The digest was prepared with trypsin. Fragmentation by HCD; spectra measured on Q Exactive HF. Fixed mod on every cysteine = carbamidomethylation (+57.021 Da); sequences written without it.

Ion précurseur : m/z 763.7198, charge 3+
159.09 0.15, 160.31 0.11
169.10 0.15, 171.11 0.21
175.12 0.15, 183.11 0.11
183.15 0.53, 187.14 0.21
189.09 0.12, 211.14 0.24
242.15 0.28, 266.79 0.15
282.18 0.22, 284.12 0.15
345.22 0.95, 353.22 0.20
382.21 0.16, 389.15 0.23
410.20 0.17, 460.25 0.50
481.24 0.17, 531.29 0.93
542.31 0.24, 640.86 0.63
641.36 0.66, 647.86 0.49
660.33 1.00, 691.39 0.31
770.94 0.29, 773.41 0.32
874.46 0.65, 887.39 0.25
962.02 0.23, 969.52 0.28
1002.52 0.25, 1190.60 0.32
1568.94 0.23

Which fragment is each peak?
y(1): 175.12
y(3): 345.22
y(4): 460.25
y(5): 531.29
y(6): 660.33
y(7): 773.41
y(8): 874.46
y(10): 1002.52
y(12): 1190.60
b(3): 242.15
b(9): 887.39
b(5)-H2O: 410.20
b(6)-H2O: 481.24
int. GL: 171.11
int. ST: 189.09
int. ICD: 389.15

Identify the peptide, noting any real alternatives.
* AGLADAICDLVSTGATLEAN[Deamidated]GLR, 99%

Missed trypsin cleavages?
It has none.

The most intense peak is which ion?
m/z 660.33 represents y(6), namely the last 6 residues (EANGLR), charge 1+.

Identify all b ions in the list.
b3 and b9.